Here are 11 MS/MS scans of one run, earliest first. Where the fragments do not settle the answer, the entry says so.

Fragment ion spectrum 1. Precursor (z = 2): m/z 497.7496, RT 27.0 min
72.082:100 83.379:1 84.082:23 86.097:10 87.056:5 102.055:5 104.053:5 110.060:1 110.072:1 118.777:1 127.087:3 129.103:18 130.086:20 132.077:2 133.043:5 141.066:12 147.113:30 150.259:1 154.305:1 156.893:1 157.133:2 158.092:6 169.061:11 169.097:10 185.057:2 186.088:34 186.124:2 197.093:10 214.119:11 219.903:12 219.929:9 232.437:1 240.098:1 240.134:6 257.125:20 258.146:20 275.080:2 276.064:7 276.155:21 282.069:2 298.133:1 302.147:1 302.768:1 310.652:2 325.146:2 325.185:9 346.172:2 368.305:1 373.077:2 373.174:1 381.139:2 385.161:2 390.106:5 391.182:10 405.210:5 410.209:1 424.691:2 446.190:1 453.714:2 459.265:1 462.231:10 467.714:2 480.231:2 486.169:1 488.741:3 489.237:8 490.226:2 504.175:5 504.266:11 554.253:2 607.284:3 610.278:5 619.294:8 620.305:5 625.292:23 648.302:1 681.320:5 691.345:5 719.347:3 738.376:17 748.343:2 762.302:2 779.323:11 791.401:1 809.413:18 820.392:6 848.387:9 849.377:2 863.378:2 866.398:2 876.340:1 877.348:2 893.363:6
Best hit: none found

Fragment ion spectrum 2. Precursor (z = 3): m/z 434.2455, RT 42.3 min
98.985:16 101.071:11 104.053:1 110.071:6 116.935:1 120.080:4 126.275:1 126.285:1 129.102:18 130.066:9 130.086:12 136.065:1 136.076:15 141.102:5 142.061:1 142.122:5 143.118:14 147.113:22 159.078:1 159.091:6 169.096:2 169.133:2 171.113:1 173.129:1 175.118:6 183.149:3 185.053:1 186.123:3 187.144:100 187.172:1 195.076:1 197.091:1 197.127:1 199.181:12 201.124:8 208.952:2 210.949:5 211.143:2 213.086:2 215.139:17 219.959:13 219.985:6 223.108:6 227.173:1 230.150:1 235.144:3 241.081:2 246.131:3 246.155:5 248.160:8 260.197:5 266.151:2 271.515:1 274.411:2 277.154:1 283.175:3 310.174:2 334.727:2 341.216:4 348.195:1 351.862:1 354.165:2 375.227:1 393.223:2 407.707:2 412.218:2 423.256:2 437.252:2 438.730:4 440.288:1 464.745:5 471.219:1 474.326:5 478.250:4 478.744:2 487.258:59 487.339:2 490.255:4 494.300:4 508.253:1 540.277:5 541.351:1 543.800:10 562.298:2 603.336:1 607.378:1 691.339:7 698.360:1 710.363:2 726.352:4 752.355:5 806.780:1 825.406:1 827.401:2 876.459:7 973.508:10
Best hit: TILPK(cam)EQWTK
Assignment confidence: 75%
Other possibilities: anything else, probability 25%
Labelled peaks:
147.113 y1+ +K
248.160 y2+ +T
562.298 y4+ +QW
691.339 y5+ +E
876.459 y6+ +K(cam)
438.730 y6++
973.508 y7+ +P
487.258 y7++
543.800 y8++ +L
215.139 b2+ +TI
129.102 y1-H2O+
130.086 y1-NH3+
230.150 y2-H2O+
478.250 y7-H2O++
478.744 y7-NH3++
197.127 b2-H2O+
187.144 a2+
183.149 internal LP-CO
199.181 internal IL-CO
211.143 internal LP
227.173 internal IL
283.175 internal PK(cam)
412.218 internal PK(cam)E
540.277 internal PK(cam)EQ
726.352 internal PK(cam)EQW
827.401 internal PK(cam)EQWT
101.071 Q immonium
159.091 W immonium

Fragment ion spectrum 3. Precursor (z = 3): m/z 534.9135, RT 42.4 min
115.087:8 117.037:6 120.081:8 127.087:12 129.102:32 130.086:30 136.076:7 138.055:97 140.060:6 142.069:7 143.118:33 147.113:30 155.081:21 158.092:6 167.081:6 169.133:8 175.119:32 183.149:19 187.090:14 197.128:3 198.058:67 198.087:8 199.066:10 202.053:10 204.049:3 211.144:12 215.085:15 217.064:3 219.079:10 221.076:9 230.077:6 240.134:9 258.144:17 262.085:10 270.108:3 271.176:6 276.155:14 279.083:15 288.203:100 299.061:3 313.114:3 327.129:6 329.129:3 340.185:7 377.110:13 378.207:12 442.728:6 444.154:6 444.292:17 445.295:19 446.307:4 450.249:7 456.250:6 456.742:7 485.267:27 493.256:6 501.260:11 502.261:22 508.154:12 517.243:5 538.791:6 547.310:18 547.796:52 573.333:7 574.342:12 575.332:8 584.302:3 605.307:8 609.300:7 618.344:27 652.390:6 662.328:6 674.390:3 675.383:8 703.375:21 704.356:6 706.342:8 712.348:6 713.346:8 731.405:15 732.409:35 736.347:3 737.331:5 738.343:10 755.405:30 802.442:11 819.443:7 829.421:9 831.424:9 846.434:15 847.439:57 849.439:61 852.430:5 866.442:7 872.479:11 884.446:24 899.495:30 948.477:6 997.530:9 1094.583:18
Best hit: MM(ox)NDPLEHATGIEK via the M+1 peak
Assignment confidence: 50%
Other possibilities: M(ox)MNDPLEHATGIEK via the M+1 peak, probability 45%
Labelled peaks under the best match:
147.113 y1+ +K
276.155 y2+ +E
547.310 y5+ +TGI
618.344 y6+ +A
755.405 y7+ +H
378.207 y7++
884.446 y8+ +E
442.728 y8++
997.530 y9+ +L
1094.583 y10+ +P
547.796 y10++
605.307 y11++ +D
662.328 y12++ +N
279.083 b2+ +MM(ox)
508.154 b4+ +ND
129.102 y1-H2O+
130.086 y1-NH3+
258.144 y2-H2O+
866.442 y8-H2O+
538.791 y10-H2O++
215.085 b2-CH4SO+
329.129 b3-CH4SO+
444.154 b4-CH4SO+
327.129 internal NDP
340.185 internal PLE
377.110 internal M(ox)ND

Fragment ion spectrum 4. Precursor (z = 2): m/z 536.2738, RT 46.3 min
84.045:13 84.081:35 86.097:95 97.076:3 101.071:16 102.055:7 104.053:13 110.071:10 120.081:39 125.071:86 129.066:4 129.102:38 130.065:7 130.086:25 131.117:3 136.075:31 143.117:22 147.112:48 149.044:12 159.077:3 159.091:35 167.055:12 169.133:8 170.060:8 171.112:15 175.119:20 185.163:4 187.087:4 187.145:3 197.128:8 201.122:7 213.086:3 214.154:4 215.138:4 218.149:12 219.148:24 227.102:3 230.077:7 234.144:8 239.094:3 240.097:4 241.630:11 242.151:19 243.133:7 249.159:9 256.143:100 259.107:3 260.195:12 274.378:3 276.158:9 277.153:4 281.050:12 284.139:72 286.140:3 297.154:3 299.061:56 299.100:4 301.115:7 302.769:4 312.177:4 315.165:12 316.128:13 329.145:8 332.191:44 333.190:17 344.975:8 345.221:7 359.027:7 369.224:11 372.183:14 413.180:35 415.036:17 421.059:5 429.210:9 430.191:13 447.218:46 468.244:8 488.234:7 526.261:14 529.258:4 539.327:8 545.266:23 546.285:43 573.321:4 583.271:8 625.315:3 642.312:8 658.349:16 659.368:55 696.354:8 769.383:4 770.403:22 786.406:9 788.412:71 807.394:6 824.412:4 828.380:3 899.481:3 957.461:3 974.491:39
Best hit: PWELVDNAK
Assignment confidence: 99%
Precursor mass error: -6.2 ppm
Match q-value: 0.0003
Labelled peaks:
147.112 y1+ +K
218.149 y2+ +A
332.191 y3+ +N
447.218 y4+ +D
546.285 y5+ +V
659.368 y6+ +L
788.412 y7+ +E
974.491 y8+ +W
284.139 b2+ +PW
413.180 b3+ +E
526.261 b4+ +L
129.102 y1-H2O+
130.086 y1-NH3+
201.122 y2-NH3+
315.165 y3-NH3+
429.210 y4-H2O+
430.191 y4-NH3+
529.258 y5-NH3+
770.403 y7-H2O+
957.461 y8-NH3+
256.143 a2+
215.138 internal EL-CO
230.077 internal DN
243.133 internal EL
301.115 internal DNA
316.128 internal WE
329.145 internal VDN
84.045 E-H2O immonium
84.081 K-NH3 immonium
86.097 L/I immonium
102.055 E immonium
159.091 W immonium

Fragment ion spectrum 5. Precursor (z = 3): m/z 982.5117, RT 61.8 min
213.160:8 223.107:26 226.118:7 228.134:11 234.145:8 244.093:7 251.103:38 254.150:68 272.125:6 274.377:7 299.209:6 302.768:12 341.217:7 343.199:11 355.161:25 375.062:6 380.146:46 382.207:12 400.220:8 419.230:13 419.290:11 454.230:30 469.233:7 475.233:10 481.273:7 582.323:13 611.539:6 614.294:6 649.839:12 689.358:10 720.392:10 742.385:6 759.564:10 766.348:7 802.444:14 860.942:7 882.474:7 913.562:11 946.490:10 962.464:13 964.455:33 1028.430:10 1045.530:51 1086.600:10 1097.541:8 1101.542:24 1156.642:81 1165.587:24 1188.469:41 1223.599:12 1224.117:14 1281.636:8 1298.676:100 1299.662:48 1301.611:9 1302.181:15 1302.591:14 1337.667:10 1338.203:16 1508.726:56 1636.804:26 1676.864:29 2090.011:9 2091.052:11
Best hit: ATVAGVDLQPQEVKPTYSNPELEMISK via the M+1 peak
Assignment confidence: 80%
Other possibilities: ATVAGVDLQ(deam)PQEVKPTYSNPELEMISK, probability 10%
Labelled peaks under the best match:
234.145 y2+ +SK
720.392 y6+
946.490 y8+ +PE
1508.726 y13+
1636.804 y14+ +K
2090.011 y18+
1045.530 y18++
1223.599 y21++ +DLQ
343.199 b4+
400.220 b5+ +G
1299.662 b24++
254.150 b3-H2O+
382.207 b5-H2O+
481.273 b6-H2O+
228.134 internal VAG
272.125 internal GVD
355.161 internal PQE
454.230 internal DLQP
582.323 internal PQEVK

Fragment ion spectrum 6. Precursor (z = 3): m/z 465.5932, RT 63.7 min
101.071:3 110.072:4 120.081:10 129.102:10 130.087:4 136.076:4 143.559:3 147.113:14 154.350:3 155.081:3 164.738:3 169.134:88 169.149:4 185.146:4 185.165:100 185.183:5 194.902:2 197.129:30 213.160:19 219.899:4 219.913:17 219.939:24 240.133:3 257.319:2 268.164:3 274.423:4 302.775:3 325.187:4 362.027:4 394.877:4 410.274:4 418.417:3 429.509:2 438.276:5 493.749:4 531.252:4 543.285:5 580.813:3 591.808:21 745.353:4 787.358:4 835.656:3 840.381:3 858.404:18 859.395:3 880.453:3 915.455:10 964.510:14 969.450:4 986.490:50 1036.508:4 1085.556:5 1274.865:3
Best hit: LVPVAGLVDSFQK with a sodium ion in place of a proton (+21.982 Da) (unlocalised)
Assignment confidence: 90%
Labelled peaks:
147.113 y1+ +K
745.353 y6+
915.455 y8+ +GL
986.490 y9+ +A
493.749 y9++
1085.556 y10+ +V
543.285 y10++
591.808 y11++ +P
394.877 y11+++
213.160 b2+ +LV
129.102 y1-H2O+
130.087 y1-NH3+
185.165 a2+
169.134 internal VP-CO
197.129 internal VP
268.164 internal PVA
325.187 internal PVAG
101.071 Q immonium
120.081 F immonium

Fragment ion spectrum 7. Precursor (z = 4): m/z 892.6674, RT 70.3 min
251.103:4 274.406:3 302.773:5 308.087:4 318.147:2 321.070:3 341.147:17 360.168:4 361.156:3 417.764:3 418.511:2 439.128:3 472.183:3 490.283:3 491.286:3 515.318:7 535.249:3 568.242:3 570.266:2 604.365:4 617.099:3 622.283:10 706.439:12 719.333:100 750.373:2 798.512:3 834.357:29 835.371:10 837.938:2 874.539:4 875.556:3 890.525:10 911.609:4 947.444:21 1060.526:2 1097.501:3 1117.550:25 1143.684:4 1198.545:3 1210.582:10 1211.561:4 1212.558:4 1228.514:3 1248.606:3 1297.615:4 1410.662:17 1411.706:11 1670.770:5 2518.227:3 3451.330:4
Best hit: SIC(cam)C(cam)PSSGVHIVLPGYYSPDQMGLLDPSTSDGR via the M+2 peak
Assignment confidence: 90%
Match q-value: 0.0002
Labelled peaks:
535.249 y5+
622.283 y6+ +S
719.333 y7+ +P
360.168 y7++
834.357 y8+ +D
947.444 y9+ +L
1060.526 y10+ +L
1117.550 y11+ +G
1248.606 y12+ +M
361.156 b3+ +SIC(cam)
1198.545 b11+
1297.615 b12+ +V
1410.662 b13+ +L
251.103 internal YS
318.147 internal PGY
321.070 internal C(cam)C(cam)
341.147 internal PDQ
472.183 internal PDQM
568.242 internal PGYYS

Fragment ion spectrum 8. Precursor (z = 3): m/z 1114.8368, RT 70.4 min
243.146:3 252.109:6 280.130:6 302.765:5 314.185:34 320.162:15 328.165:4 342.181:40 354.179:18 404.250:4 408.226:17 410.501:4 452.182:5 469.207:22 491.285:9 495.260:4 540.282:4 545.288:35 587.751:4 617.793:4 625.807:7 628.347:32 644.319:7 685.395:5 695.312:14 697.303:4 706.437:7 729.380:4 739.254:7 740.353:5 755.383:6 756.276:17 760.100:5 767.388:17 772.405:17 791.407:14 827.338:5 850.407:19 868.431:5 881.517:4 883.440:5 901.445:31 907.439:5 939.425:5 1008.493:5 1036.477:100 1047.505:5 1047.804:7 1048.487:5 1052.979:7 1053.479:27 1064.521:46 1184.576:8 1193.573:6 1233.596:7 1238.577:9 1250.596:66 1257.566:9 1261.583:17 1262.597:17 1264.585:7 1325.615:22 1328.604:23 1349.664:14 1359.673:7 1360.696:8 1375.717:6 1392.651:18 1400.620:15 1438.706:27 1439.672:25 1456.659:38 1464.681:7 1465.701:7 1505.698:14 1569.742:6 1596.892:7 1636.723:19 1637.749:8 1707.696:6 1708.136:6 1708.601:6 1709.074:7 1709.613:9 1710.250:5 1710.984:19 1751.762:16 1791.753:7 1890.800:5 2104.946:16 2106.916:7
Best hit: EAPPFPTFYGEPQQDGDDVWYEQVHNFK via the M+2 peak
Assignment confidence: 85%
Other possibilities: anything else, probability 15%
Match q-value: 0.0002
Labelled peaks:
408.226 y3+ +NFK
545.288 y4+ +H
772.405 y6+ +QV
901.445 y7+ +E
1064.521 y8+ +Y
1250.596 y9+ +W
625.807 y9++
1349.664 y10+ +V
1464.681 y11+ +D
1636.723 y13+ +GD
1751.762 y14+ +D
2104.946 y17+ +PQQ
1052.979 y17++
740.353 b7+
755.383 y6-NH3+
883.440 y7-H2O+
1047.505 y8-NH3+
280.130 b3-H2O+
342.181 internal PPF
354.179 internal PQQ
469.207 internal TFYG
540.282 internal PPFPT
1053.479 y17++ isotope

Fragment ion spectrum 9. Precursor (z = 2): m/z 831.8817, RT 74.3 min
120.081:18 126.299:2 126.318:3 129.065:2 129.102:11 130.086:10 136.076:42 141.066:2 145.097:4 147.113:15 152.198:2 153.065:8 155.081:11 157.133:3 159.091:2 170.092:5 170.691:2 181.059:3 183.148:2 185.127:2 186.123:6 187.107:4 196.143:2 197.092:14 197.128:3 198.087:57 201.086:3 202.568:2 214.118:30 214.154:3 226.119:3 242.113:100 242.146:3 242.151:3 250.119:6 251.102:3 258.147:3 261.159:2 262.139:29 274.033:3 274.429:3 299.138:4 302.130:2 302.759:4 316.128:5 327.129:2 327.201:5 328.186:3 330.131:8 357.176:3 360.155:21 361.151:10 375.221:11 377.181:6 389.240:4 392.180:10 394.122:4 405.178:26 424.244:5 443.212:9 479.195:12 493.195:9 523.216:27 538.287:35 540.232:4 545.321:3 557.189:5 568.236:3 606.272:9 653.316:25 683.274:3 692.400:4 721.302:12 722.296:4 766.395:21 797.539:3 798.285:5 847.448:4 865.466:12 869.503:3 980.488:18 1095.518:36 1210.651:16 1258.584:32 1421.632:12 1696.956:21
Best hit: (+26)-TNYYDDVIDYIDK
Assignment confidence: 85%
Other possibilities: anything else, probability 15%
Precursor mass error: +1.7 ppm
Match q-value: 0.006
Labelled peaks:
147.113 y1+ +K
262.139 y2+ +D
375.221 y3+ +I
538.287 y4+ +Y
653.316 y5+ +D
766.395 y6+ +I
865.466 y7+ +V
980.488 y8+ +D
1095.518 y9+ +D
1258.584 y10+ +Y
1421.632 y11+ +Y
242.113 b2+ +(+26)-TN
405.178 b3+ +Y
568.236 b4+ +Y
683.274 b5+ +D
798.285 b6+ +D
129.102 y1-H2O+
130.086 y1-NH3+
847.448 y7-H2O+
214.118 a2+
377.181 a3+
328.186 internal DVI
330.131 internal DDV
392.180 internal IDY
394.122 internal YDD
443.212 internal DDVI
493.195 internal YDDV
557.189 internal YYDD
136.076 Y immonium

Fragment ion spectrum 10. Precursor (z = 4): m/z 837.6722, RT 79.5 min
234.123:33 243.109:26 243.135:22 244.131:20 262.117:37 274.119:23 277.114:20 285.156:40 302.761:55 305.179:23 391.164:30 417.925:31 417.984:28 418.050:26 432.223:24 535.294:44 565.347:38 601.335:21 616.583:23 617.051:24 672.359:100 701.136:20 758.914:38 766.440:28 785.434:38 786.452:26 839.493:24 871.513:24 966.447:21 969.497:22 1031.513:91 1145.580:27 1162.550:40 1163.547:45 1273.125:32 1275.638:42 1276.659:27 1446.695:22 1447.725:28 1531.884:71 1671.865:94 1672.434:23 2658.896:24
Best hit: AVNFELETLGM(ox)RPEQEPILMDMIHAAAFR via the M+2 peak
Assignment confidence: 85%
Other possibilities: anything else, probability 15%
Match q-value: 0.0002
Labelled peaks:
535.294 y5+
672.359 y6+ +H
785.434 y7+ +I
1031.513 y9+ +DM
1162.550 y10+ +M
1275.638 y11+ +L
285.156 b3+ +AVN
432.223 b4+ +F
391.164 internal NFE
1163.547 y10+ isotope

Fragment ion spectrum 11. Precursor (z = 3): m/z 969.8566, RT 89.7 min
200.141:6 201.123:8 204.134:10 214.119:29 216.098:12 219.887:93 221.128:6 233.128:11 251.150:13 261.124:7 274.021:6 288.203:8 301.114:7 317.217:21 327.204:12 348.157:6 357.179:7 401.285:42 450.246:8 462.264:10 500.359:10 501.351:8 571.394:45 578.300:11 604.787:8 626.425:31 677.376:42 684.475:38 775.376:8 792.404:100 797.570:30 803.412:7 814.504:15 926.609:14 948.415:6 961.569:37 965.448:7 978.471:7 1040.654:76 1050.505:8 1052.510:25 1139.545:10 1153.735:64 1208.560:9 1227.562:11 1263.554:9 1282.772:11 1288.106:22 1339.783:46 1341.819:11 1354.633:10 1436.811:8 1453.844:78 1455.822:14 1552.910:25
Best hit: LHAQQVDPYSSQVNGELNELLAVLLR via the M+1 peak
Assignment confidence: 99%
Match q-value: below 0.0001
Labelled peaks:
288.203 y2+ +LR
401.285 y3+ +L
500.359 y4+ +V
571.394 y5+ +A
684.475 y6+ +L
797.570 y7+ +L
926.609 y8+ +E
1040.654 y9+ +N
1153.735 y10+ +L
1282.772 y11+ +E
1339.783 y12+ +G
1453.844 y13+ +N
1552.910 y14+ +V
251.150 b2+ +LH
450.246 b4+ +AQ
578.300 b5+ +Q
677.376 b6+ +V
792.404 b7+ +D
1052.510 b9+ +PY
1139.545 b10+ +S
1354.633 b12+ +SQ
1436.811 y13-NH3+
775.376 b7-NH3+
1208.560 b11-H2O+
604.787 b11-H2O++
214.119 internal VN
216.098 internal SQ
233.128 internal PY-CO
261.124 internal PY
301.114 internal NGE
348.157 internal PYS
357.179 internal ELN

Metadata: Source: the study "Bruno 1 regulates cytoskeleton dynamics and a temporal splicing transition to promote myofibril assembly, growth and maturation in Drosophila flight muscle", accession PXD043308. Sample organism: Drosophila melanogaster. Dissected flight muscle (30 flies per sample) processed with iST kit (trypsin); peptides separated on 25 cm C18 nanoLC column, 100 min gradient; Q Exactive HF, data-dependent top-10 acquisition, label-free. Recorded for this sample: material: flight muscle. Peptides were produced with trypsin as the protease. Instrument = Q Exactive HF; fragmentation = HCD.